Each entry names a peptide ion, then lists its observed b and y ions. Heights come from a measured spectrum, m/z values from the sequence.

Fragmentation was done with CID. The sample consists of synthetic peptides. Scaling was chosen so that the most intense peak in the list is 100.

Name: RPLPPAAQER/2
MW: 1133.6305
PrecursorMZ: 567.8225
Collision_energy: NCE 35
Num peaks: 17
175.119 17 y1
254.161 9 b2
287.651 3 y5 2+
336.177 3 y6 2+
367.245 20 b3
384.704 26 y7 2+
480.767 6 b9 2+
489.772 3 y9 2+
503.257 3 y4
632.388 14 b6
671.347 9 y6
703.425 17 b7
768.400 49 y7
831.484 14 b8
881.484 11 y8
960.526 46 b9
978.537 100 y9

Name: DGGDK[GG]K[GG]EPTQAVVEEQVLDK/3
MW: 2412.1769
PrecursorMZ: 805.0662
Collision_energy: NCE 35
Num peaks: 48
230.077 2 b3
262.140 9 y2
301.679 1 y5 2+
345.104 3 b4
375.224 16 y3
415.194 3 b6 2+
430.722 3 y7 2+
474.292 14 y4
479.715 5 b7 2+
480.256 6 y8 2+
528.241 6 b8 2+
529.790 6 y9 2+
565.309 6 y10 2+
578.765 6 b9 2+
587.242 10 b5
602.351 11 y5
629.338 6 y11 2+
642.794 23 b10 2+
678.313 46 b11 2+
679.862 8 y12 2+
727.847 64 b12 2+
728.388 57 y13 2+
731.393 31 y6
777.381 50 b13 2+
792.909 48 y14 2+
829.380 10 b6
841.903 13 b14 2+
860.436 33 y7
906.424 12 b15 2+
913.978 7 y15 2+
958.422 25 b7
959.504 100 y8
970.453 18 b16 2+
1019.987 13 b17 2+
1035.047 15 y16 2+
1055.475 7 b8
1058.573 36 y9
1076.529 30 b18 2+
1092.561 7 y17 2+
1129.610 26 y10
1134.043 17 b19 2+
1149.582 4 y19 2+
1156.523 8 b9
1257.668 4 y11
1284.582 1 b10
1355.619 3 b11
1358.716 3 y12
1454.687 2 b12

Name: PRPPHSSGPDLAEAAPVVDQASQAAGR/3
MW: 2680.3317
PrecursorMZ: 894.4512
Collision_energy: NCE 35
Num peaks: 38
374.215 2 y4
502.273 1 y5
514.749 2 b10 2+
571.291 2 b11 2+
585.326 2 b5
589.305 6 y6
599.812 14 y12 2+
606.810 3 b12 2+
635.331 3 y13 2+
660.342 4 y7
671.331 4 b13 2+
672.358 5 b6
706.849 23 b14 2+
742.368 100 b15 2+
788.401 6 y8
790.894 4 b16 2+
840.429 14 b17 2+
903.428 9 y9
947.476 6 b19 2+
1002.496 9 y10
1011.506 5 b20 2+
1028.491 2 b10
1047.024 9 b21 2+
1090.540 3 b22 2+
1101.565 2 y11
1154.569 7 b23 2+
1190.088 3 b24 2+
1198.617 54 y12
1212.612 1 b12
1214.596 8 y25 2+
1225.607 10 b25 2+
1254.117 2 b26 2+
1269.655 6 y13
1340.692 3 y14
1341.655 4 b13
1412.692 1 b14
1469.734 1 y15
1483.729 10 b15

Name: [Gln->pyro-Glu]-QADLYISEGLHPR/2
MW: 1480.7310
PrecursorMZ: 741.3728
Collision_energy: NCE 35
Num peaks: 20
272.172 28 y2
298.103 2 b3
409.231 24 y3
411.187 39 b4
454.751 4 y8 2+
522.315 4 y4
536.283 12 y9 2+
574.251 62 b5
579.336 30 y5
592.825 24 y10 2+
650.338 5 y11 2+
687.335 26 b6
708.379 19 y6
774.367 4 b7
795.411 100 y7
908.495 59 y8
960.431 7 b9
1071.558 17 y9
1073.515 3 b10
1210.574 38 b11

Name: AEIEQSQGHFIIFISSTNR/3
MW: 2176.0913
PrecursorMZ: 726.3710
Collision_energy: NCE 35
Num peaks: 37
289.162 5 y2
314.171 3 b3
339.182 2 y6 2+
390.210 17 y3
412.717 5 y7 2+
443.214 4 b4
469.259 5 y8 2+
477.242 45 y4
490.725 1 b9 2+
564.274 94 y5
571.272 4 b5
620.801 33 b11 2+
658.304 3 b6
667.864 4 y11 2+
677.358 100 y6
696.375 9 y12 2+
750.878 75 b13 2+
760.404 4 y13 2+
786.363 5 b7
803.920 6 y14 2+
807.420 84 b14 2+
824.426 51 y7
843.384 5 b8
850.936 63 b15 2+
867.950 11 y15 2+
894.452 7 b16 2+
932.471 22 y16 2+
937.510 34 y8
944.976 8 b17 2+
980.443 5 b9
989.013 31 y17 2+
1001.997 1 b18 2+
1050.594 1 y9
1127.512 4 b10
1240.596 10 b11
1353.680 9 b12
1500.748 2 b13

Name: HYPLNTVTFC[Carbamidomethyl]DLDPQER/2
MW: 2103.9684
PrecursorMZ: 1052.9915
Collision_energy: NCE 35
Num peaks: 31
301.130 7 b2
511.266 3 b4
516.724 2 y8 2+
529.273 100 y4
625.309 3 b5
644.300 6 y5
726.357 2 b6
757.384 13 y6
797.862 2 y13 2+
825.425 9 b7
837.385 1 b14 2+
854.404 2 y14 2+
872.411 6 y7
901.414 1 b15 2+
902.930 14 y15 2+
926.473 4 b8
965.936 1 b16 2+
984.462 37 y16 2+
1032.442 12 y8
1073.542 3 b9
1179.510 10 y9
1233.572 4 b10
1280.558 28 y10
1348.599 16 b11
1379.626 8 y11
1461.683 5 b12
1480.674 6 y12
1576.710 61 b13
1594.717 7 y13
1804.853 62 y15
1930.864 3 b16

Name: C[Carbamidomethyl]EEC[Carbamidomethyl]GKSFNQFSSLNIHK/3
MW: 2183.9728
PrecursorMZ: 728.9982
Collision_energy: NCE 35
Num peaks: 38
284.172 6 y2
290.081 18 b2
397.256 5 y3
399.727 5 y7 2+
419.123 18 b3
426.155 1 b7 2+
473.261 8 y8 2+
511.299 13 y4
537.291 5 y9 2+
556.710 7 b9 2+
579.154 17 b4
594.312 13 y10 2+
620.740 21 b10 2+
624.383 14 y5
636.175 7 b5
667.846 5 y11 2+
694.274 25 b11 2+
711.415 100 y6
764.270 9 b6
775.410 5 y13 2+
781.306 9 b13 2+
798.447 92 y7
803.920 17 y14 2+
837.848 3 b14 2+
851.302 2 b7
883.936 52 y15 2+
894.869 12 b15 2+
945.515 48 y8
948.457 90 y16 2+
951.411 18 b16 2+
998.371 10 b8
1012.978 6 y17 2+
1019.941 35 b17 2+
1073.574 8 y9
1112.414 7 b9
1187.617 4 y10
1240.472 4 b10
1387.541 2 b11

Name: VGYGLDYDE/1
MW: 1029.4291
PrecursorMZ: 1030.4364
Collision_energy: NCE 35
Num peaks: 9
426.151 1 y3
490.266 10 b5
605.293 36 b6
654.262 11 y5
711.283 22 y6
768.356 45 b7
874.346 39 y7
883.383 100 b8
931.368 14 y8

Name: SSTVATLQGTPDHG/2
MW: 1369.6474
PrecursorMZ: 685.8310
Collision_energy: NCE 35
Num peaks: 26
213.098 6 y2
276.119 1 b3
328.125 3 y3
356.156 2 y7 2+
375.187 5 b4
425.178 100 y4
446.225 9 b5
463.222 1 y9 2+
498.741 4 y10 2+
526.226 46 y5
547.272 8 b6
548.275 6 y11 2+
583.247 83 y6
598.799 6 y12 2+
642.315 43 y13 2+
648.315 15 b13 2+
660.356 19 b7
711.306 38 y7
788.415 31 b8
824.390 27 y8
845.436 21 b9
925.437 45 y9
946.484 63 b10
996.474 41 y10
1095.543 4 y11
1196.591 1 y12

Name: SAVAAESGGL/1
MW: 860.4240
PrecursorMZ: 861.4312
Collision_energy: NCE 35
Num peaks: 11
329.182 3 b4
333.177 4 y4
400.219 11 b5
462.219 17 y5
529.262 59 b6
533.257 28 y6
604.294 50 y7
616.294 50 b7
673.315 69 b8
703.362 29 y8
730.337 100 b9

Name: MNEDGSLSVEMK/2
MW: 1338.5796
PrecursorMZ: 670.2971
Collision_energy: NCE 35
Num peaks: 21
246.091 30 b2
278.153 17 y2
375.133 30 b3
407.196 26 y3
490.160 39 b4
506.264 26 y4
547.182 22 b5
593.296 70 y5
604.777 30 y11 2+
634.214 17 b6
706.380 57 y6
747.298 17 b7
793.412 26 y7
834.330 22 b8
850.434 74 y8
933.398 9 b9
965.461 78 y9
1062.441 13 b10
1094.503 100 y10
1193.481 61 b11
1208.546 17 y11